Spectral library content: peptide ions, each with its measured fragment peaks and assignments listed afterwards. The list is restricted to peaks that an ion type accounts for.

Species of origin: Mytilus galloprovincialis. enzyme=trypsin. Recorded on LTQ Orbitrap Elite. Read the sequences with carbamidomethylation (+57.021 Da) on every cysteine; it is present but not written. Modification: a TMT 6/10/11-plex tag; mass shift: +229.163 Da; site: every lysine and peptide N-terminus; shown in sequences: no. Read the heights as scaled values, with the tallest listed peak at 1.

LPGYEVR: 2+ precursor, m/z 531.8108
230.170 1.00 "whole tag"
720.367 0.85 "y6"
274.187 0.45 "y2"
175.119 0.39 "y1"
343.254 0.38 "b1"
315.259 0.37 "a1"
789.434 0.31 "b5"
447.187 0.30 "int(PGYE)"
660.391 0.27 "b4"
136.076 0.23 "immonium Y"
497.328 0.22 "b3"
703.341 0.22 "y6-NH3"
318.144 0.16 "int(PGY)"
632.398 0.14 "a4"
158.092 0.12 "y1-NH3"
623.313 0.11 "y5"
761.439 0.10 "a5"
546.255 0.09 "int(PGYEV)"
257.161 0.07 "y2-NH3"
1062.615 0.06 "precursor"
102.055 0.05 "immonium E"
350.135 0.04 "int(GYE)"
112.087 0.03 "immonium R-NH3"
403.231 0.02 "y3"
702.356 0.02 "y6-H2O"
566.293 0.02 "y4"
549.267 0.02 "y4-NH3"
606.286 0.02 "y5-NH3"
Estimated probability: 99%

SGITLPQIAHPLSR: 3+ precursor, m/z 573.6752
110.071 1.00 "immonium H"
588.355 0.92 "b4"
230.170 0.77 "whole tag"
701.438 0.64 "b5"
472.287 0.61 "y4"
487.306 0.46 "b3"
1018.575 0.39 "y9"
680.386 0.33 "y6"
793.468 0.30 "y7"
570.342 0.28 "b4-H2O"
226.118 0.25 "int(PQ)"
175.118 0.25 "y1"
921.524 0.21 "y8"
609.346 0.21 "y5"
926.544 0.17 "b7"
673.443 0.17 "a5"
374.223 0.15 "b2"
459.312 0.15 "a3"
560.359 0.14 "a4"
455.259 0.13 "y4-NH3"
157.133 0.12 "int(IA-CO)"
683.428 0.12 "b5-H2O"
209.103 0.11 "int(AH)"
211.144 0.10 "int(LP)"
185.127 0.09 "int(IA)"
181.108 0.08 "int(AH-CO)"
904.501 0.07 "y8-NH3"
198.123 0.06 "int(PQ-CO)"
663.362 0.06 "y6-NH3"
183.149 0.06 "int(LP-CO)"
339.203 0.06 "int(LPQ)"
235.119 0.05 "int(HP)"
1110.666 0.05 "b9"
262.152 0.04 "y2"
547.299 0.04 "int(PQIAH)"
410.240 0.04 "int(PQIA)"
898.556 0.04 "a7"
662.369 0.03 "y6-H2O"
101.071 0.03 "immonium Q"
Estimated probability: 99%